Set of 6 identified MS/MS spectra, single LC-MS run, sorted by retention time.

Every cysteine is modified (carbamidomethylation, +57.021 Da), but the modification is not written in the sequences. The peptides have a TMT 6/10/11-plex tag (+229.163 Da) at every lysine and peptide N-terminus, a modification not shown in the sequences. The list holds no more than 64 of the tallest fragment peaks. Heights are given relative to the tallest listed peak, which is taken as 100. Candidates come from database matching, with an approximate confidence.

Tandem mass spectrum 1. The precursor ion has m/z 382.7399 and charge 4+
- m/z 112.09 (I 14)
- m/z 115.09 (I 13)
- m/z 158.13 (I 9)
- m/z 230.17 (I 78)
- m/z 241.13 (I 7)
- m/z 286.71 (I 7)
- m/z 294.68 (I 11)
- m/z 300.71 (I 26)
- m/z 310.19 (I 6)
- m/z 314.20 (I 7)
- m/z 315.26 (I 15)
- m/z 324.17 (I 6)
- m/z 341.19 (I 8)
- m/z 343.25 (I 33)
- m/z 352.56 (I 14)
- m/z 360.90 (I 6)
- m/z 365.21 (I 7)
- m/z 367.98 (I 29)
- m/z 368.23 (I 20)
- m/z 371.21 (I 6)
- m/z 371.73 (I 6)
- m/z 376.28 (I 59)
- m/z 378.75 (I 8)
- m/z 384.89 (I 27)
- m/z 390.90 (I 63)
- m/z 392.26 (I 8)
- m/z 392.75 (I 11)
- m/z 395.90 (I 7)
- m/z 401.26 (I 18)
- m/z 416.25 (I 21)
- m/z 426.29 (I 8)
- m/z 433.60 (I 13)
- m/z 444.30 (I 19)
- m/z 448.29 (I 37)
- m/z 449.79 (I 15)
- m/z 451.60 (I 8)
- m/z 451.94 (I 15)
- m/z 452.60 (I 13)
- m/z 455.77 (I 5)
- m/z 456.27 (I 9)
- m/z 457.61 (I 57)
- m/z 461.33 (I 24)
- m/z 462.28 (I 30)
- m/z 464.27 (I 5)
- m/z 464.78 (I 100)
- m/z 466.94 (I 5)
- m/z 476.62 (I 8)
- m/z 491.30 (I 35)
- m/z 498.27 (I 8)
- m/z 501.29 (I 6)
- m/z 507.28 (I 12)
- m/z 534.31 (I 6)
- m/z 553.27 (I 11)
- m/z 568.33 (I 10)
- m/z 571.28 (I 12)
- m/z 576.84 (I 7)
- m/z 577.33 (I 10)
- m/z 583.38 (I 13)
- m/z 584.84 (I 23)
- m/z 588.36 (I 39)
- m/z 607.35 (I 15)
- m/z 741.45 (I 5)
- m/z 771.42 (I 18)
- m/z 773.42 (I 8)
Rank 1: LTRPSRPDK (prob. 0.99)
Fragment assignments: {"y1 +K": 376.28, "y2 +D": 491.30, "y3 +P": 588.36, "y3^2+": 294.68, "y5^2+ +SR": 416.25, "y6^2+ +P": 464.78, "y6^3+": 310.19, "y8^3+ +TR": 395.90, "b1 +L": 343.25, "b2 +T": 444.30, "b3^2+ +R": 300.71, "b5^2+ +PS": 392.75, "b6^3+ +R": 314.20, "b8^2+ +PD": 576.84, "b8^3+": 384.89, "y6-18^2+": 455.77, "y7-17^2+": 534.31, "y8-17^2+": 584.84, "b2-18": 426.29, "b3-17": 583.38, "b6-17^2+": 462.28, "b8-17^2+": 568.33, "a1": 315.26, "int PSRPD": 553.27, "immonium R-17": 112.09, "whole tag": 230.17}

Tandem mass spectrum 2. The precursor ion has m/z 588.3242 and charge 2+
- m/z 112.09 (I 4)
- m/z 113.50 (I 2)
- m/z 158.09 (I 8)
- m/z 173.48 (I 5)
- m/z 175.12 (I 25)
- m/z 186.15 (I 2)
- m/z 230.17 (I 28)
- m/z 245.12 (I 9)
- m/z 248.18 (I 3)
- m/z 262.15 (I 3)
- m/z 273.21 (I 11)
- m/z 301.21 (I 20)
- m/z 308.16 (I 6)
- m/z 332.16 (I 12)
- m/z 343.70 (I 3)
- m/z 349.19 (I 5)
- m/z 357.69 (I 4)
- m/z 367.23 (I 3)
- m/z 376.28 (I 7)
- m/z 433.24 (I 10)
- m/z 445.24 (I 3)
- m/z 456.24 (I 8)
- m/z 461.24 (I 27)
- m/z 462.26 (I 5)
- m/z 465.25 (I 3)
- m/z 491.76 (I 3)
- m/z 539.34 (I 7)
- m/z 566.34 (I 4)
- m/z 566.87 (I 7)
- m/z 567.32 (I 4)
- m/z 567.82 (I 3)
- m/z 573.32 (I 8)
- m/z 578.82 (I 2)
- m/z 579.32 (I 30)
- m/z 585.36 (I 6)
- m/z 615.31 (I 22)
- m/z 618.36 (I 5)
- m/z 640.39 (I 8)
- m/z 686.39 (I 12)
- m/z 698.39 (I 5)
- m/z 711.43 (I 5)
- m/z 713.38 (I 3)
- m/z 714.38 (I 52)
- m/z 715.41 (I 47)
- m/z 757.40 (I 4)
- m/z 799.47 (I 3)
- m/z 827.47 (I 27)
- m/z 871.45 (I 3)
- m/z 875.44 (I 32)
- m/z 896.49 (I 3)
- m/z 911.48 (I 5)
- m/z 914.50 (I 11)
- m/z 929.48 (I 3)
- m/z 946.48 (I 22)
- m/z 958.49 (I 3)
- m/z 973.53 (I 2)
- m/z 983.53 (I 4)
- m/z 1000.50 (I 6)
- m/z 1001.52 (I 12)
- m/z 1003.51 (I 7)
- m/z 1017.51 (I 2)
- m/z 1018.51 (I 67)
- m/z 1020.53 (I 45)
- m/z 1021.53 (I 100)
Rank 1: ACPGVISSR (prob. 0.99)
Fragment assignments: {"y1 +R": 175.12, "y2 +S": 262.15, "y3 +S": 349.19, "y6 +GVI": 618.36, "y7 +P": 715.41, "y8 +C": 875.44, "b1 +A": 301.21, "b2 +C": 461.24, "b4 +PG": 615.31, "b5 +V": 714.38, "b6 +I": 827.47, "b7 +S": 914.50, "b8 +S": 1001.52, "y1-17": 158.09, "y2-17": 245.12, "y3-17": 332.16, "y4-17": 445.24, "y7-17": 698.39, "b7-18": 896.49, "b8-18": 983.53, "a1": 273.21, "a2": 433.24, "a5": 686.39, "a6": 799.47, "a8": 973.53, "precursor-18^2+": 579.32, "int PGVI": 367.23, "immonium R-17": 112.09, "whole tag": 230.17}

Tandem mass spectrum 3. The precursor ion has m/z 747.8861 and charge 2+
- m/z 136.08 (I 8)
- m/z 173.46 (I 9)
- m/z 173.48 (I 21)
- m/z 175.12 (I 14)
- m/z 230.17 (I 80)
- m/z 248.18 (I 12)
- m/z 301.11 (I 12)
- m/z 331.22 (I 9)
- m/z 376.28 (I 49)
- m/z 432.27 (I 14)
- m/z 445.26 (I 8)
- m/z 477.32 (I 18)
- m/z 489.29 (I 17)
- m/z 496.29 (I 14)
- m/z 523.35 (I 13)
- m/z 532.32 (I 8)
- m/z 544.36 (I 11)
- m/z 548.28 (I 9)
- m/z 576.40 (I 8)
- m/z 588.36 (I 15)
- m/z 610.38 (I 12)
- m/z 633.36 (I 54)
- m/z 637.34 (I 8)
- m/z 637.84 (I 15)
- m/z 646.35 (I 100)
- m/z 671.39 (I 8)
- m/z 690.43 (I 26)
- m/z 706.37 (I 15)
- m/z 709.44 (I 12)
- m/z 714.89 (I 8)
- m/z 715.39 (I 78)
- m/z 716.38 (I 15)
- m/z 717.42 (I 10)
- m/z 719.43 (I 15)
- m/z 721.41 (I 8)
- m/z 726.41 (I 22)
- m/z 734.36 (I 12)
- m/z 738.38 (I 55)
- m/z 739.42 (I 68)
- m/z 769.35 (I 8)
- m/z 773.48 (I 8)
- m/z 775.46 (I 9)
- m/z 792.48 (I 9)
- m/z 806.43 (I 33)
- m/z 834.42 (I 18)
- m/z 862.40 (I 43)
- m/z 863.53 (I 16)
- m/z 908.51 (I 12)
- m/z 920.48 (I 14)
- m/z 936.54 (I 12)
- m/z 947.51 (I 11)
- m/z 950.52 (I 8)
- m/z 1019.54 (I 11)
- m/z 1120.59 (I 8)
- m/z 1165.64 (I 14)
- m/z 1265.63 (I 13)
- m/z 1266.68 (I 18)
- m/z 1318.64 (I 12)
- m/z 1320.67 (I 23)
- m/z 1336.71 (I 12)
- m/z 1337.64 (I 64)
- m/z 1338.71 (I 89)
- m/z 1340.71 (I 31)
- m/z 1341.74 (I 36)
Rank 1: GTCWQPCK (prob. 0.90)
Fragment assignments: {"y1 +K": 376.28, "y3 +PC": 633.36, "y5 +WQ": 947.51, "b3 +GTC": 548.28, "b4 +W": 734.36, "b5 +Q": 862.40, "a5": 834.42, "whole tag": 230.17}

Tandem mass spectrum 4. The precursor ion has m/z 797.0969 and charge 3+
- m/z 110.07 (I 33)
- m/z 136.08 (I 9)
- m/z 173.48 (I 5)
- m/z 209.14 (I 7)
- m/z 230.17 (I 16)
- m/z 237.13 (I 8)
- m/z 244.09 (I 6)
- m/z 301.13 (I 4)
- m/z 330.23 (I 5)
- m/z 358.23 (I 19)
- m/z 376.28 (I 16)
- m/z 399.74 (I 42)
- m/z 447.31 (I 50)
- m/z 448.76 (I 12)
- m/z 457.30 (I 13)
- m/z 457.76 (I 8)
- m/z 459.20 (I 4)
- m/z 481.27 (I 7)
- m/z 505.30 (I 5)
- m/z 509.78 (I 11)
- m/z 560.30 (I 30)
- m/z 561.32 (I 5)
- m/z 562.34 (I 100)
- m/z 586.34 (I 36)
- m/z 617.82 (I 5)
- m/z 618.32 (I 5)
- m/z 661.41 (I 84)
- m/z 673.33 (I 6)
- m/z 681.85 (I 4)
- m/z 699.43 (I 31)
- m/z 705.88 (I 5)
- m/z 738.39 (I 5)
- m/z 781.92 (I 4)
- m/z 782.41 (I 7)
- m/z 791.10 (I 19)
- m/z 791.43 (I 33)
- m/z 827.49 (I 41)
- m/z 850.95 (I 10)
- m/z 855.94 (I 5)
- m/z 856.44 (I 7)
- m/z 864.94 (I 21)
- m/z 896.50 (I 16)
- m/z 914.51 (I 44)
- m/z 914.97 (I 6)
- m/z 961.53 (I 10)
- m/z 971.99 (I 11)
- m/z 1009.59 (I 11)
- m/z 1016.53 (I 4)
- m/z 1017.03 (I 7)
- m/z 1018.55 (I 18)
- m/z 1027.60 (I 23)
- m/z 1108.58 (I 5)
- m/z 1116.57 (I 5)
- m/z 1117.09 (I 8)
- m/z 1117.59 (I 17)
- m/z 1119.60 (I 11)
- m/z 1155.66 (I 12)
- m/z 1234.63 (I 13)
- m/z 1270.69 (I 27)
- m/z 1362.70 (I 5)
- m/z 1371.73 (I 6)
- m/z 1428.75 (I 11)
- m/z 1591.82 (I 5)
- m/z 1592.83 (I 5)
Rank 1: QVELQSLQDTGYHVDAK (prob. 0.99)
Fragment assignments: {"y1 +K": 376.28, "y2 +A": 447.31, "y3 +D": 562.34, "y4 +V": 661.41, "y5^2+ +H": 399.74, "y6 +Y": 961.53, "y6^2+": 481.27, "y7 +G": 1018.55, "y7^2+": 509.78, "y8 +T": 1119.60, "y8^2+": 560.30, "y9 +D": 1234.63, "y9^2+": 617.82, "y10 +Q": 1362.70, "y10^2+": 681.85, "y11^2+ +L": 738.39, "y16^2+": 1016.53, "b1 +Q": 358.23, "b2 +V": 457.30, "b3 +E": 586.34, "b4 +L": 699.43, "b5 +Q": 827.49, "b6 +S": 914.51, "b7 +L": 1027.60, "b8 +Q": 1155.66, "b9 +D": 1270.69, "b10 +T": 1371.73, "b11 +G": 1428.75, "b12 +Y": 1591.82, "b13^2+ +H": 864.94, "b15^2+ +VD": 971.99, "b6-18": 896.50, "b7-18": 1009.59, "b13-18^2+": 855.94, "b13-17^2+": 856.44, "a1": 330.23, "precursor-18^3+": 791.10, "precursor-17^3+": 791.43, "int HV-28": 209.14, "int HV": 237.13, "int QD": 244.09, "int YH": 301.13, "int TGYH": 459.20, "immonium H": 110.07, "immonium Y": 136.08, "whole tag": 230.17, "y9^2+ M+1": 618.32, "y16^2+ M+1": 1017.03, "b12 M+1": 1592.83}

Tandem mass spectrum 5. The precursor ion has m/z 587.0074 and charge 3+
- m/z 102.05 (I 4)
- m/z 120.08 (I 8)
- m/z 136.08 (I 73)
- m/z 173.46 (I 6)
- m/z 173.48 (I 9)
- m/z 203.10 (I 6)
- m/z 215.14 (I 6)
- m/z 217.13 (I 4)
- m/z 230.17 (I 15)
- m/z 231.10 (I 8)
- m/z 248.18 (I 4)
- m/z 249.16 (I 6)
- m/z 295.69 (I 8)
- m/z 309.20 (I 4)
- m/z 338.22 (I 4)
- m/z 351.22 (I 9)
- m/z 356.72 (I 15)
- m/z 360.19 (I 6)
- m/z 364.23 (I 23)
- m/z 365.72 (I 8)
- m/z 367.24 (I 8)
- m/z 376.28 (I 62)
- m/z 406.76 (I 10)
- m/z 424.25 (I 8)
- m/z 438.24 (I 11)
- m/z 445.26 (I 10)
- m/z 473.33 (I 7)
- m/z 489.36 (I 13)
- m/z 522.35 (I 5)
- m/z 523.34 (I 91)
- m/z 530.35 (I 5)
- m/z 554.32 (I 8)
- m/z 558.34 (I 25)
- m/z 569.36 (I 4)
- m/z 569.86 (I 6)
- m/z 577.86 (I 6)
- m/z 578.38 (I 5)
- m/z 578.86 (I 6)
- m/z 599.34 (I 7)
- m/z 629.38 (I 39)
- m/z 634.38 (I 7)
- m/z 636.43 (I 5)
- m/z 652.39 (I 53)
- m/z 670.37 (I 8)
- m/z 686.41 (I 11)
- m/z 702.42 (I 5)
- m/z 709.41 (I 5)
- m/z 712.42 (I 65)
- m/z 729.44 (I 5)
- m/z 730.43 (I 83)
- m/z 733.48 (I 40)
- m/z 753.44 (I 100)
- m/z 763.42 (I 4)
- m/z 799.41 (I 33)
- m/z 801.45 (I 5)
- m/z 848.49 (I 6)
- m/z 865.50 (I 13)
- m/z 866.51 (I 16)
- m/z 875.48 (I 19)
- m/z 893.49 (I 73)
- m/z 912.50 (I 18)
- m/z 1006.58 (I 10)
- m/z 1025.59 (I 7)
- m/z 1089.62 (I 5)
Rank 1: TNLATYITEFK (prob. 0.99)
Fragment assignments: {"y1 +K": 376.28, "y2 +F": 523.34, "y3 +E": 652.39, "y4 +T": 753.44, "y5 +I": 866.51, "b2 +TN": 445.26, "b3 +L": 558.34, "b4 +A": 629.38, "b5 +T": 730.43, "b6 +Y": 893.49, "b7 +I": 1006.58, "y3-18": 634.38, "b5-18": 712.42, "b6-18": 875.48, "b8-18": 1089.62, "a3": 530.35, "a6": 865.50, "int TE-28": 203.10, "int IT": 215.14, "int TE": 231.10, "immonium E": 102.05, "immonium F": 120.08, "immonium Y": 136.08, "whole tag": 230.17}

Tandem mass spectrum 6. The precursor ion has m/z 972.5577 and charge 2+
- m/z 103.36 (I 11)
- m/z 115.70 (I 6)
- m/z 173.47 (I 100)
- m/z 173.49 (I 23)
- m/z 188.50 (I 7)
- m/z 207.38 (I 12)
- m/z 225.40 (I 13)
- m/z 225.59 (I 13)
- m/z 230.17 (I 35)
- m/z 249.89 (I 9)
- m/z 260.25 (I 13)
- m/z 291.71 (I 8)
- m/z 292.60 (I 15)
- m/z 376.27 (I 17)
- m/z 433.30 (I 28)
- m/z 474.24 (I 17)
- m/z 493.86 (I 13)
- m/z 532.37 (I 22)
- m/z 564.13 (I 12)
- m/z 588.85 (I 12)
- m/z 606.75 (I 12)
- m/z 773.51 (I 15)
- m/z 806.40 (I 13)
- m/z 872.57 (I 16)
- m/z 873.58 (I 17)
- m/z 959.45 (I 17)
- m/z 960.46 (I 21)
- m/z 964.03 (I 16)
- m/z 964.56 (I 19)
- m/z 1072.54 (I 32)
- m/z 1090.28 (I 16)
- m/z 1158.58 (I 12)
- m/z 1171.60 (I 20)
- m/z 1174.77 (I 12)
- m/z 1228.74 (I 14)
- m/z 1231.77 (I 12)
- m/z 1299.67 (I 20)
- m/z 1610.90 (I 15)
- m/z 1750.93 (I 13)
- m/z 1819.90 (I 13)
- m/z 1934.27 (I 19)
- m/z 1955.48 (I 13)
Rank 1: EDELNEIVQLVGK (prob. 0.99)
Fragment assignments: {"y1 +K": 376.27, "y2 +G": 433.30, "y3 +V": 532.37, "y5 +QL": 773.51, "y6 +V": 872.57, "y9 +NEI": 1228.74, "b2 +ED": 474.24, "b6": 959.45, "b7 +I": 1072.54, "b8 +V": 1171.60, "b9 +Q": 1299.67, "precursor-17^2+": 964.03, "whole tag": 230.17, "y6 M+1": 873.58, "b6 M+1": 960.46}

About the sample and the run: In terms of species, the sample is from Chlamydomonas reinhardtii. Sample details: material: extracellular vesicles from culture medium. The protease here was trypsin. The measurements used Orbitrap Fusion as the mass spectrometer and HCD for fragmentation.